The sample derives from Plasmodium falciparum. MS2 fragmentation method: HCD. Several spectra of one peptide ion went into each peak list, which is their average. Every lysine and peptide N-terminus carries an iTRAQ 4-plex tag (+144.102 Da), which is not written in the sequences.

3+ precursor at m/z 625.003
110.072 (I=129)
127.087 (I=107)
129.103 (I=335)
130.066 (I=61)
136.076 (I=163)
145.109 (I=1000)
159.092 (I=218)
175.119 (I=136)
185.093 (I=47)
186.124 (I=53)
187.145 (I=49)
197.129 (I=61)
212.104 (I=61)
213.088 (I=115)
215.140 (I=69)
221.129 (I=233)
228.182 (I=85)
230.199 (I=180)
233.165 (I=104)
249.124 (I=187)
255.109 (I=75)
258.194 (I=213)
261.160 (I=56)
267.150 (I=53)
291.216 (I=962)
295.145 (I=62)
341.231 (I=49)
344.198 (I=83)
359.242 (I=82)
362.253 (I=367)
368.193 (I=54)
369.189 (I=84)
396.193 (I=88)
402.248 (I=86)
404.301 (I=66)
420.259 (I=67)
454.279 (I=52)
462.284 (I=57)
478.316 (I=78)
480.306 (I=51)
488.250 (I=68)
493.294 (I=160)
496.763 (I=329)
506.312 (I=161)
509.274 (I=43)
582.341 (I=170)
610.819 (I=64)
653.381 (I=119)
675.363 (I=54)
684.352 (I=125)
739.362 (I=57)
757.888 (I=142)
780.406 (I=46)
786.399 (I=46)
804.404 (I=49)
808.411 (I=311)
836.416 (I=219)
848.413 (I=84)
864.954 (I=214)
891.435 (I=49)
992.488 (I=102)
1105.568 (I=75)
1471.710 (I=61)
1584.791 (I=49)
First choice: ITFFIDRPDMMAK
ID confidence: confident, 99%
Cleavages seen: 10 of 12; Protein match: Aminopeptidase N (M1AAP, O96935); Protein's organism: Plasmodium falciparum; Order not shown by the fragments: I5-D6, D9-M10
Peak labels: whole tag 145.109 | y(1) 291.216 | y(2) 362.253 | y(7)^2+ 496.763 | y(12)^2+ 808.411 | internal TF-CO 221.129 | y(6) 836.416 | b(1) 258.194 | internal TF 249.124 | a(1) 230.199 | b(3) 506.312 | y(3) 493.294 | y(11)^2+ 757.888 | y(10)^2+ 684.352 | b(4) 653.381 | internal PD 213.088 | internal FI-CO 233.165 | internal TFF 396.193 | internal DRP 369.189 | b(2) 359.242 | a(3) 478.316 | y(7)-NH3^2+ 488.250 | y(9)^2+ 610.819 | internal FF 295.145 | y(5) 739.362 | internal FI 261.160 | internal FF-CO 267.150 | b(2)-H2O 341.231 | internal PD-CO 185.093 | internal TFFI 509.274